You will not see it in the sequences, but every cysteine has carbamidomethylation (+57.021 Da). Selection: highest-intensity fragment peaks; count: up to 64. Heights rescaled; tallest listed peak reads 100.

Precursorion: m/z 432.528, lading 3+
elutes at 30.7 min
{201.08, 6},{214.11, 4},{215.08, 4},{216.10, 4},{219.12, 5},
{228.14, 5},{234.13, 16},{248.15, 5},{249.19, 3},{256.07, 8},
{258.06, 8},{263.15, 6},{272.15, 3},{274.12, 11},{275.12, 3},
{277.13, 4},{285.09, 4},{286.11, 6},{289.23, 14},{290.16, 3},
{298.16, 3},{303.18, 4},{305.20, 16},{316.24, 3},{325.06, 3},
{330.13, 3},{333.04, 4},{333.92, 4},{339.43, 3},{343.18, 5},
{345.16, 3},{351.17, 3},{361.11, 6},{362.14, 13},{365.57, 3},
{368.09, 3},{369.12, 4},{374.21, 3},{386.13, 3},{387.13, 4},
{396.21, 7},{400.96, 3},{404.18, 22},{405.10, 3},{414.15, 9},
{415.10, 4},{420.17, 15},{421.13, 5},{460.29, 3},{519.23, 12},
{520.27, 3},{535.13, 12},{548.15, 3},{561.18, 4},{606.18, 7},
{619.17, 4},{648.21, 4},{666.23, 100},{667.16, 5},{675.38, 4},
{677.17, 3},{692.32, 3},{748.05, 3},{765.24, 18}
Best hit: AAFEEAAADMGGR, fairly confident
Share of listed intensity explained: 13%
Residues the ladder does not order: A1-E5, G11-R13
Peak assignments:
289.23 → y3
420.17 → y4
421.13 → y4 isotope
535.13 → y5
548.15 → b5
606.18 → y6
619.17 → b6
677.17 → y7

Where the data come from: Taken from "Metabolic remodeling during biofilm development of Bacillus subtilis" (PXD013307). The sample originates from Bacillus subtilis subsp. subtilis NCIB 3610 = ATCC 6051 = DSM 10. Conditions of this sample: strain: NCIB 3610; material: pellicle biofilm cells; time: 28 h. Proteolytic enzyme: trypsin. Precursors were fragmented using HCD. Expect fragment mass errors of up to 0.5 m/z.